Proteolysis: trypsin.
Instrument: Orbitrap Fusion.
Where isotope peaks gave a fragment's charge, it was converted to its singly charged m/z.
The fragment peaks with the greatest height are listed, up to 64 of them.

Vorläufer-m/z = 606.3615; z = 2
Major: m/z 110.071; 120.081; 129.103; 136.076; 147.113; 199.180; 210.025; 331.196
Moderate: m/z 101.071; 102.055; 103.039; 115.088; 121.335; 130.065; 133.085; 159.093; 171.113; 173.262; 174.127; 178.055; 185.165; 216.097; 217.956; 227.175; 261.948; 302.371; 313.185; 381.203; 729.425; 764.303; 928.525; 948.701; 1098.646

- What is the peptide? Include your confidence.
  IGIAQVWLPSK
Conf.: 99%
Alternatives: none in contention

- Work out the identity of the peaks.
  imm(Q) = 101.07, y1-H2O = 129.10, y1 = 147.11, imm(W) = 159.09, b2 = 171.11, y3-H2O = 313.19, y3 = 331.20, y6 = 729.43, y8 = 928.53, y10 = 1098.65